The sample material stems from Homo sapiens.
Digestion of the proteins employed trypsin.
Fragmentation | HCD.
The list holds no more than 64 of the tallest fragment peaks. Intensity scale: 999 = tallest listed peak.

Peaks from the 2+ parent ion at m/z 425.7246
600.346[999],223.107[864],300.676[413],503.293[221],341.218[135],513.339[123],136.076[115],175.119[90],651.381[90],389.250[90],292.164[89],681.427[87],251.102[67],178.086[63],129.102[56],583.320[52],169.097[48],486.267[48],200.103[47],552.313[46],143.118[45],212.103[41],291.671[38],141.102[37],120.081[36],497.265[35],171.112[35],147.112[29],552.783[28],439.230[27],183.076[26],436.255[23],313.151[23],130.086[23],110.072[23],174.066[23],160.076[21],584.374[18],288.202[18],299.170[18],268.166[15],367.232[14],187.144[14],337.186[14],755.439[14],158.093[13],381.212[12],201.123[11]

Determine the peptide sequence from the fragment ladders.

The precursor ion at m/z 425.7246 carries charge 2+, so its neutral mass is 849.435 Da.

The y series is read from the C-terminus and starts from water plus a proton (19.018):
y1 175.119: +156.101 = R
y2 288.202: +113.083 = L/I
y3 389.250: +101.048 = T
y4 503.293: +114.043 = N
y5 600.346: +97.053 = P
Between the last y ion and the whole peptide (MH+): 250.10 = a gap that fits S + Y (order open)

Combined: [250.10]PNTLR. These steps give only the mass of each gap. Any L could be I.

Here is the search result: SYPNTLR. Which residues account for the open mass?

SY weighs 250.095, for the gap of 250.10.
Total: 849.434 Da calculated, 849.435 Da from the precursor.

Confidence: secure
Peak assignments:
y5: 600.35
a2: 223.11
y5++: 300.68
y4: 503.29
imm. Y: 136.08
y1: 175.12
y3: 389.25
y5-NH3++: 292.16
b2: 251.10
y5-NH3: 583.32
y4-NH3: 486.27
internal PN: 212.10
y5-H2O++: 291.67
internal PNT: 313.15
y2: 288.20
y1-NH3: 158.09